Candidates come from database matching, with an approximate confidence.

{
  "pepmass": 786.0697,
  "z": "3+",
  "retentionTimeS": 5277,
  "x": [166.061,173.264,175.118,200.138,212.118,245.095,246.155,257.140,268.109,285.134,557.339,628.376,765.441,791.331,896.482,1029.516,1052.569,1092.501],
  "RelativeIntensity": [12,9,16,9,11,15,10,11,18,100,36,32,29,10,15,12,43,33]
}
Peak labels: y1 = 175.118 | y2 = 246.155 | a2 = 257.140 | b2 = 285.134 | y5 = 557.339 | y6 = 628.376 | y7 = 765.441 | b6 = 791.331 | y8 = 896.482 | y10 = 1052.569
Candidate: FHTEEFFGPVLGVMHAPTLAR
Confidence: 0.90
Also possible: none
Mods: none; Theoretical neutral mass: 2355.1834 Da; Residues the ladder does not order: F1-H2, T3-F6, F7-L11, G12-V13, P17-L19

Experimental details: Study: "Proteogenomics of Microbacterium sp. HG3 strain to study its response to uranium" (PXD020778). Taxonomy: Microbacterium sp. Experimental condition: strain: HG3. Proteolytic enzyme: trypsin. These spectra were measured on Q Exactive HF.